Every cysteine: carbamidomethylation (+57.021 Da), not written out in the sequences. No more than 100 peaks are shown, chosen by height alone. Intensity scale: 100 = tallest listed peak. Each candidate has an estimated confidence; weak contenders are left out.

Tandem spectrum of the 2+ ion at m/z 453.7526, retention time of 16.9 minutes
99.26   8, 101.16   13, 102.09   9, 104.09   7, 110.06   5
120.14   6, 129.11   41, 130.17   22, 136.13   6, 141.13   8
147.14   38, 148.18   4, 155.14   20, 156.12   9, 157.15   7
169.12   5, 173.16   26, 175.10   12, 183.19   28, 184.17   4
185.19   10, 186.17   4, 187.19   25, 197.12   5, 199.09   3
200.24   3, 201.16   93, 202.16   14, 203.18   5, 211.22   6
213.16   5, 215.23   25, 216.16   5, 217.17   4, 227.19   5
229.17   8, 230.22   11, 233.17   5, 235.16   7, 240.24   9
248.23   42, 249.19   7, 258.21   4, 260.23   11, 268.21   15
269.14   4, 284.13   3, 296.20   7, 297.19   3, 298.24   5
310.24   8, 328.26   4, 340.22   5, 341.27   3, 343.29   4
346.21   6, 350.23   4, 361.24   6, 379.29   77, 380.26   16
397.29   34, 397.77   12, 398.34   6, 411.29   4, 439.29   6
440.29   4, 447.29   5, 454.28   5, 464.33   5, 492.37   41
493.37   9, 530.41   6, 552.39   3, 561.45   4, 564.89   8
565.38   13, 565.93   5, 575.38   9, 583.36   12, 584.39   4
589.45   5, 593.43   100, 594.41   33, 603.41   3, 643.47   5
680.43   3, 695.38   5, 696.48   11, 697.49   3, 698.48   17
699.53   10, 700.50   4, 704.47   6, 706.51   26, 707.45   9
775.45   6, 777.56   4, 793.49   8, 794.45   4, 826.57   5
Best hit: EAITLMTK
Assignment confidence: confident
Mods: none | Molecular formula: C39H71N9O13S | Calculated mass: 905.4892 Da | Explained intensity: 54% | Cleavages seen: 7 of 7 | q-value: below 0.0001 | Residues the ladder does not order: none
Identified fragments: y1 +K (147.14); y2 +T (248.23); y3 +M (379.29); y4 +L (492.37); y5 +T (593.43); y6 +I (706.51); y7 +A (777.56); b2 +EA (201.16); y1-18 (129.11); y2-18 (230.22); y3-18 (361.24); y5-18 (575.38); b2-18 (183.19); b3-18 (296.20); b4-18 (397.29); a2 (173.16); immonium M (104.09); y3 M+1 (380.26); y4 M+1 (493.37); y5 M+1 (594.41); y6 M+1 (707.45)

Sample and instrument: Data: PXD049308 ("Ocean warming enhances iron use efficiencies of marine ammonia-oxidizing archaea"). Species: Nitrosopumilus maritimus SCM1. Sample conditions: strain: SCM1; material: whole cells; medium: trace metal clean medium with 1 mM ammonia. Digestion was done with trypsin. Source instrument: Orbitrap Fusion. Fragments were measured at unit resolution, so match them within 0.5 m/z.